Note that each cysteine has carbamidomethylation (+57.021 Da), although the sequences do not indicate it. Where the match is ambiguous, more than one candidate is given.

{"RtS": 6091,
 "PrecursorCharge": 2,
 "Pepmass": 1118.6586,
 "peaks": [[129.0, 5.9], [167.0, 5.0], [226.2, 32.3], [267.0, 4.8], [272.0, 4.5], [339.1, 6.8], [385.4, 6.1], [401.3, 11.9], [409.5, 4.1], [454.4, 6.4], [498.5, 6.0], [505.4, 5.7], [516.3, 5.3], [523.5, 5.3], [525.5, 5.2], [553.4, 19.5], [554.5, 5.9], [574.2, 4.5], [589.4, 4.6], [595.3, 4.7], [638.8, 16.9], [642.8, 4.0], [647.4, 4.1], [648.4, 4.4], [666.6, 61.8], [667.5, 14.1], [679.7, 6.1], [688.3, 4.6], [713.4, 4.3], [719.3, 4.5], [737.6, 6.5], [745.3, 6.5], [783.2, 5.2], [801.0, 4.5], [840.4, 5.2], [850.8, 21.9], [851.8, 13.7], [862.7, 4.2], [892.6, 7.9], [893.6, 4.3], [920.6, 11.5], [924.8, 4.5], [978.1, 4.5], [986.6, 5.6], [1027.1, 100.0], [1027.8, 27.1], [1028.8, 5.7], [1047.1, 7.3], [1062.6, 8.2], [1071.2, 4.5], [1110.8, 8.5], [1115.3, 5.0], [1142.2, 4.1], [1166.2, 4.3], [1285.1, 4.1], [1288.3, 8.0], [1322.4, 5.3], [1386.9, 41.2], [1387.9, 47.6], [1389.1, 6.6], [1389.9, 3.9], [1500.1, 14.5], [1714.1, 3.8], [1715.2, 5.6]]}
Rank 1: AIPKIDVLPVQGINVYDILR (99%)
Modified residues: none
Chemical formula: C104H174N26O28
Intensity explained: 40%
Protein's organism: Methylorubrum extorquens
Observed mass: 2235.303 Da
Peaks accounted for: 1027.1 = y18²⁺ | 1386.9 = y12 | 850.8 = b8 | 638.8 = b6 | 1500.1 = y13 | 851.8 = b8 M+1 | 401.3 = y3 | 1062.6 = y9 | 892.6 = y7 | 737.6 = b7 | 679.7 = y5 | 498.5 = y4-H2O | 505.4 = b5-H2O | 516.3 = y4 | 523.5 = b5 | 893.6 = y7 M+1 | 1714.1 = y15

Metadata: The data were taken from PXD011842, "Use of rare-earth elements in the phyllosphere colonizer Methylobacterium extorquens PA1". Sample origin: Methylorubrum extorquens PA1. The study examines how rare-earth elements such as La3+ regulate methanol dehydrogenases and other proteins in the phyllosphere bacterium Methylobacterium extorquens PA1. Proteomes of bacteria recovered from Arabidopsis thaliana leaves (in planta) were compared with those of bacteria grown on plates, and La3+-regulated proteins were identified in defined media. Conditions of this sample: strain: PA1; material: bacterial cells. Peptides were generated by digestion with trypsin. Setup: Orbitrap Fusion, HCD. Fragment m/z values are accurate only to about 0.5.